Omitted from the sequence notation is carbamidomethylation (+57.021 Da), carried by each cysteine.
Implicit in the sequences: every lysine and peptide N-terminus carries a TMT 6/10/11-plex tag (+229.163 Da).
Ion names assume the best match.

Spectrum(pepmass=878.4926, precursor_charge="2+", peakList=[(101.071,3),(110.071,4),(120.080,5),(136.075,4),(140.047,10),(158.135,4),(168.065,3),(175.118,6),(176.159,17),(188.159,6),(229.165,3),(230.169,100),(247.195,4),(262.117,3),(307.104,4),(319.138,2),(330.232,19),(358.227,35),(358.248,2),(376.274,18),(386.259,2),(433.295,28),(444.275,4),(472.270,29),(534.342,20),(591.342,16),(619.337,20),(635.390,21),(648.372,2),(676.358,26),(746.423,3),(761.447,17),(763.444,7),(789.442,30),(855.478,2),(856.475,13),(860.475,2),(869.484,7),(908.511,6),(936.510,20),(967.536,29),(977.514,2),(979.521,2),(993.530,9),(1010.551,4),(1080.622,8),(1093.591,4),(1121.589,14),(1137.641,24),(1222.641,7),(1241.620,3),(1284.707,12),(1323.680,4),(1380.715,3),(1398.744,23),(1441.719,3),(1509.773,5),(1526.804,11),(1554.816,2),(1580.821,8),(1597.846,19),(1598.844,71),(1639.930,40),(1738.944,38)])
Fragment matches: imm. Q = 101.071 | imm. F = 120.080 | cleaved tag = 230.169 | internal NF = 262.117 | internal NFG = 319.138 | a1 = 330.232 | b1 = 358.227 | y1 = 376.274 | y2 = 433.295 | a2 = 444.275 | b2 = 472.270 | y3 = 534.342 | a3 = 591.342 | b3 = 619.337 | y4 = 635.390 | b4 = 676.358 | y5-17 = 746.423 | a5 = 761.447 | y5 = 763.444 | b5 = 789.442 | precursor-18^2 = 869.484 | a6 = 908.511 | b6 = 936.510 | y7 = 967.536 | b7 = 993.530 | y8 = 1080.622 | a8 = 1093.591 | b8 = 1121.589 | y9 = 1137.641 | b9 = 1222.641 | y10 = 1284.707 | b10 = 1323.680 | b11 = 1380.715 | y11 = 1398.744
Matches: {"QNFGLFGQTTGK": "high, 99%"}
PTMs: only the fixed ones; Chemical formula: C74[13C]8H128N18[15N]2O22; Share of listed intensity explained: 66%; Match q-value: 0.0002; Organism: Nematostella vectensis

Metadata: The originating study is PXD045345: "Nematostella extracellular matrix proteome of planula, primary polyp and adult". In terms of species, the sample is from Nematostella vectensis. Sample details: material: decellularized mesoglea (extracellular matrix). Cleaved with trypsin. Instrument of acquisition: Q Exactive.